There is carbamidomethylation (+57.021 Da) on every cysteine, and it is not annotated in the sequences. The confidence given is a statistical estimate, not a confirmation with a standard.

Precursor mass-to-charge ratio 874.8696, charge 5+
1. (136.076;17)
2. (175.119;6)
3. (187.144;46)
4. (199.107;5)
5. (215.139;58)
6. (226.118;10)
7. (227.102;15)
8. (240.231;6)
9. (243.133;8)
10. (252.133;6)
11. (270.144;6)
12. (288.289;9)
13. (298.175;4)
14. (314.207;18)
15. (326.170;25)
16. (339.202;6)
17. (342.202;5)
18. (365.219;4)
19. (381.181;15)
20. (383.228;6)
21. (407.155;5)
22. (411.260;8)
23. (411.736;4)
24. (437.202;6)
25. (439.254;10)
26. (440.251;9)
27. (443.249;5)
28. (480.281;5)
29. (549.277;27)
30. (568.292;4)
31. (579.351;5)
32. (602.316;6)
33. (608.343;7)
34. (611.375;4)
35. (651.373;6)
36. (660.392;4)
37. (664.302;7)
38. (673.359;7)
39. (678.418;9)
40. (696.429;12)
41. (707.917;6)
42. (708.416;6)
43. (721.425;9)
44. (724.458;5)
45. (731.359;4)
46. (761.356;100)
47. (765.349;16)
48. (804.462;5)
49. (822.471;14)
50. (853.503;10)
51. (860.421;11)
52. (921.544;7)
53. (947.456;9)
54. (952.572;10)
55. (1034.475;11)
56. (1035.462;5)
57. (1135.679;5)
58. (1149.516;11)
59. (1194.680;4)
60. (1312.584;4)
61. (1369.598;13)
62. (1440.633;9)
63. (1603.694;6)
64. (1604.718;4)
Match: TIVPATLPQLTPTLVSLLEVIEPEVLYAGYDSSVPDSTWR
Est. probability: 0.90
Protein's organism: Homo sapiens
Measured neutral mass: 4369.312 Da
Explained peaks:
| m/z | ion |
|---|---|
| 136.076 | Imm-Y |
| 175.119 | y(1)+ |
| 187.144 | a(2)+ |
| 199.107 | int. TP |
| 215.139 | b(2)+ |
| 226.118 | int. PQ |
| 227.102 | int. EP |
| 243.133 | int. LE |
| 252.133 | int. PAT-H2O |
| 270.144 | int. PAT |
| 314.207 | b(3)+ |
| 326.170 | int. PEV |
| 339.202 | int. LPQ |
| 342.202 | int. LEV |
| 381.181 | y(6)++ |
| 383.228 | int. PATL |
| 407.155 | int. AGYD |
| 411.260 | b(4)+ |
| 439.254 | int. VIEP |
| 440.251 | int. TLPQ |
| 443.249 | int. SLLE |
| 480.281 | int. PATLP |
| 549.277 | y(4)+ |
| 602.316 | int. PEVLY |
| 608.343 | int. PATLPQ |
| 611.375 | int. PTLVSL |
| 664.302 | y(5)+ |
| 678.418 | b(7)-H2O+ |
| 696.429 | b(7)+ |
| 761.356 | y(6)+ |
| 860.421 | y(7)+ |
| 921.544 | b(9)+ |
| 947.456 | y(8)+ |
| 1034.475 | y(9)+ |
| 1135.679 | b(11)+ |
| 1149.516 | y(10)+ |
| 1312.584 | y(11)+ |
| 1369.598 | y(12)+ |
| 1440.633 | y(13)+ |
| 1603.694 | y(14)+ |

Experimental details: The sample material stems from Homo sapiens. Conditions of this sample: strain: Flp-In 293 T-REx; material: cells; genotype: BirA*-GR3KR SUMOylation-deficient glucocorticoid receptor (K277,293,703R), tetracycline-inducible; treatment: vehicle (ethanol); time: 6 h; extract: Strep-Tactin biotin pull-down. Digested with trypsin. Instrument: LTQ Orbitrap Elite; fragmentation: HCD.